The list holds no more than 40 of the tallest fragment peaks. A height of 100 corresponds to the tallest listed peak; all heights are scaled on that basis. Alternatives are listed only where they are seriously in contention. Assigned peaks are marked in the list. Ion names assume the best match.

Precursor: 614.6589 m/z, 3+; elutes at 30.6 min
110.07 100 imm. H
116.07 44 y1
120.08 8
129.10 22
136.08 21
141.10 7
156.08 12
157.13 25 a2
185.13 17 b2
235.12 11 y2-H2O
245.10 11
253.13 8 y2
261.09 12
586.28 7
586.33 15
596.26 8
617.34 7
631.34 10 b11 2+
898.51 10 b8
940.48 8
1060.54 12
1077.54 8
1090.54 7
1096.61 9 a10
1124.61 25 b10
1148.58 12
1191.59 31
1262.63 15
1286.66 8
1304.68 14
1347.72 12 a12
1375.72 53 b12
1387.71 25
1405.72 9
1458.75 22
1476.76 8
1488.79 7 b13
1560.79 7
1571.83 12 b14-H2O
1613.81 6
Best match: LATLQRQSPEHNLTHP
Probability: 99%
Molecular formula: C79H128N26O25 | Matched intensity: 52% | Cleavages seen: 8 of 15 | From protein: Ras GTPase-activating-like protein IQGAP1 (IQGAP1, P46940) | Taxon: Homo sapiens | Precursor neutral mass: 1840.955 Da | Residues the ladder does not order: L1-A2, T3-S8, P9-E10

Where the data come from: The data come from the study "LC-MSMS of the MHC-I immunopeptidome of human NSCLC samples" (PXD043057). The sample is from Homo sapiens. Sample details: material: lung tumor tissue; clinical group: non-small cell lung carcinoma; extract: MHC class I immunoprecipitation (W6/32), eluted peptides. Protease treatment was omitted before the peptides were measured. The spectra were recorded on orbitrap.